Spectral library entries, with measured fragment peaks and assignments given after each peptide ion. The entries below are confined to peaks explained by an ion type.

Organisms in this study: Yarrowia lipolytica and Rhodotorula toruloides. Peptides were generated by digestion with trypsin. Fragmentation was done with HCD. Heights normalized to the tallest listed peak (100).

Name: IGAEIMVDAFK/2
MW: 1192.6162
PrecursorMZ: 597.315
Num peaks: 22
120.080 85 immonium F
129.101 24 y1-H2O
130.086 10 y1-NH3
143.117 9 a2
147.112 40 y1
171.113 43 b2
187.107 10 int(VD-CO)
201.086 15 int(AE)
215.103 11 int(VD)
242.150 21 b3
276.172 18 y2-H2O
294.182 79 y2
343.197 9 a4
365.218 8 y3
371.192 29 b4
480.247 17 y4
579.319 27 y5
710.362 64 y6
823.445 65 y7
952.491 43 y8
1023.530 29 y9
1080.550 100 y10
ID confidence: almost certain

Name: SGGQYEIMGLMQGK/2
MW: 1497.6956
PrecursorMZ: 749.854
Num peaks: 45
117.065 5 a2
129.102 5 y1-H2O
136.076 5 immonium Y
145.060 11 b2
147.113 9 y1
186.087 19 int(GQ)
186.124 3 y2-H2O
202.083 11 b3
204.134 26 y2
243.109 9 int(GGQ)
260.105 5 int(MQ)
293.113 6 int(YE)
302.149 11 a4
312.131 5 b4-H2O
313.115 5 b4-NH3
314.182 8 y3-H2O
315.167 9 y3-NH3
330.142 37 b4
332.194 24 y3
433.194 4 int(MGLM)
463.236 48 y4
465.213 9 a5
475.196 5 b5-H2O
476.180 10 b5-NH3
493.208 17 b5
576.320 13 y5
594.254 6 a6
604.240 14 b6-H2O
605.222 9 b6-NH3
622.251 20 b6
633.342 79 y6
640.312 13 y11-H2O(2+)
707.341 5 a7
735.336 16 b7
740.857 11 parent-H2O(2+)
764.384 99 y7
838.385 6 a8
866.370 7 b8
877.468 82 y8
923.405 5 b9
988.505 8 y9-H2O
1006.512 97 y9
1018.473 5 b10-H2O
1036.477 9 b10
1169.576 100 y10
ID confidence: almost certain

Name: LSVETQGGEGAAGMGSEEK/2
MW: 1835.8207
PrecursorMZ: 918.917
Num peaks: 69
129.102 2 y1-H2O
130.086 2 y1-NH3
147.112 4 y1
159.112 4 int(SV-CO)
173.128 3 a2
183.112 2 b2-H2O
187.107 6 int(SV)
201.122 11 b2
229.118 7 int(VE)
230.113 7 int(TQ)
258.144 3 y2-H2O
276.154 6 y2
282.180 21 b3-H2O
300.191 3 b3
312.155 4 int(VET-H2O)
316.150 6 int(SVE)
330.166 5 int(VET)
341.145 4 int(ETQ-H2O)
359.154 2 int(ETQ)
387.187 4 y3-H2O
401.239 4 a4
405.196 4 y3
411.223 2 b4-H2O
417.194 2 int(SVET)
429.234 10 b4
492.230 6 y4
502.287 2 a5
512.272 8 b5-H2O
530.283 4 b5
531.241 2 y5-H2O
549.251 27 y5
640.329 7 b6-H2O
645.276 3 y14-H2O(2+)
654.281 3 y14(2+)
658.340 4 b6
680.293 11 y6
695.804 2 y15-H2O(2+)
696.298 2 y15-NH3(2+)
697.350 2 b7-H2O
704.805 6 y15(2+)
715.356 3 b7
719.305 2 y7-H2O
737.313 39 y7
754.372 2 b8-H2O
769.320 3 y16(2+)
808.349 28 y8
809.854 5 y17-H2O(2+)
818.865 3 y17(2+)
853.363 3 y18-H2O(2+)
879.388 11 y9
883.409 4 b9-H2O
901.419 5 b9
909.913 11 parent-H2O(2+)
936.408 42 y10
1011.464 2 b11-H2O
1029.483 2 b11
1047.436 3 y11-H2O
1065.449 14 y11
1082.501 3 b12-H2O
1122.472 30 y12
1161.483 6 y13-H2O
1179.493 100 y13
1289.542 5 y14-H2O
1290.527 22 y14-NH3
1307.551 26 y14
1390.589 4 y15-H2O
1408.599 42 y15
1519.636 5 y16-H2O
1537.645 16 y16
ID confidence: almost certain